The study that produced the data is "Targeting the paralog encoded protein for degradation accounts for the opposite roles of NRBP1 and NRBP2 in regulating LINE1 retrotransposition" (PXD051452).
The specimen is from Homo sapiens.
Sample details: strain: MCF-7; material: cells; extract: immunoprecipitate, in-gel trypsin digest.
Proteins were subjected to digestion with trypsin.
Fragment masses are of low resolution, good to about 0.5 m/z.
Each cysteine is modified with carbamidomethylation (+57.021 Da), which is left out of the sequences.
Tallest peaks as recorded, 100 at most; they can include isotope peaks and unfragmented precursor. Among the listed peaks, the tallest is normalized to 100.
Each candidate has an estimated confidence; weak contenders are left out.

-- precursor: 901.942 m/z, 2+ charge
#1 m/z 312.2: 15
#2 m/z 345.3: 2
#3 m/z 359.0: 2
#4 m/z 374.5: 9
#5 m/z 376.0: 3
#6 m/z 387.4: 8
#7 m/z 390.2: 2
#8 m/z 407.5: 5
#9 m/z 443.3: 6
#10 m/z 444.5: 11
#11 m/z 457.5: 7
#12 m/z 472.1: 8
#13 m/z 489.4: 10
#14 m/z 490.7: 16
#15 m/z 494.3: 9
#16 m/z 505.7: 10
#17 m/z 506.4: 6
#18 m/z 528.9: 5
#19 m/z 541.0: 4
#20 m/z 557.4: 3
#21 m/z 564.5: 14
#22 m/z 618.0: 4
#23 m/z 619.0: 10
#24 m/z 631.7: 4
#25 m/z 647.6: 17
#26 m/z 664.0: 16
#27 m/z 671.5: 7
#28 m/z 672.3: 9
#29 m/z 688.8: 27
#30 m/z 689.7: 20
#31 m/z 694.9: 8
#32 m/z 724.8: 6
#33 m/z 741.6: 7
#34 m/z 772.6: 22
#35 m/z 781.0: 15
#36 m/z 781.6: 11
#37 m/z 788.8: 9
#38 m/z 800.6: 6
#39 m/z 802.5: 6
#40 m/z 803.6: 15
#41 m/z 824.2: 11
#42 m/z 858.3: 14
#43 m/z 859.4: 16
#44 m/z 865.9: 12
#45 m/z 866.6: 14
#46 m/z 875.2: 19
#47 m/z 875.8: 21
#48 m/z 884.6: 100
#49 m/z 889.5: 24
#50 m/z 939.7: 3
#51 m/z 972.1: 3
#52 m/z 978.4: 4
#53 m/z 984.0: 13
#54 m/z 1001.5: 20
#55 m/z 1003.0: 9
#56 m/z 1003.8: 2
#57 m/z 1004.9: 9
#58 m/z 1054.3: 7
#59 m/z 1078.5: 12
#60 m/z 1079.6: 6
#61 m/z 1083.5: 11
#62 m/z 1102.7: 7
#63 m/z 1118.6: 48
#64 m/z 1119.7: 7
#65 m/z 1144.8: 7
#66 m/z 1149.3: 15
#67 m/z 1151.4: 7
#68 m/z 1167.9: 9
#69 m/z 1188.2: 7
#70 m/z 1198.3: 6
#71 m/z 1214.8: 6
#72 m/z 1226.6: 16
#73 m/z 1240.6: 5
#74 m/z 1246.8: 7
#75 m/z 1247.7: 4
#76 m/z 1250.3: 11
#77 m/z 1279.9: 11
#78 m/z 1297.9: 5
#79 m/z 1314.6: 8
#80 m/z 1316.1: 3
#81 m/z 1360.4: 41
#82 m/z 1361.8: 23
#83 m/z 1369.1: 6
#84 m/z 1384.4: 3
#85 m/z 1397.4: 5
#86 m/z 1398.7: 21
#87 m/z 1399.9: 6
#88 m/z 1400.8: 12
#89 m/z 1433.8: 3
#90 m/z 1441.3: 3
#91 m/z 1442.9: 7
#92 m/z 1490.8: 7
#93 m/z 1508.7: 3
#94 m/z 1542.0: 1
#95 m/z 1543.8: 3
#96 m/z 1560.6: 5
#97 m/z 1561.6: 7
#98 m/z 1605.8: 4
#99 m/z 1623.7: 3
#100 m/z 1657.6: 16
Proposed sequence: (ac)-LSSLNQDNSLAEDNLK
Certainty: highly likely, 85%
Not ruled out: none
Mods: acetylation on the N-terminus; Molecular formula: C74H123N21O31; Calculated monoisotopic mass: 1801.8694 Da; Explained intensity: 16%; Bonds covered: 7 of 15
Fragment matches:
mz,ion
312.2,b3-H2O
443.3,b4
489.4,y4
557.4,b5
672.3,y6-NH3
781.0,y14++
802.5,y7
889.5,y8
1001.5,b9
1118.6,y10
1119.7,y10 isotope
1314.6,b12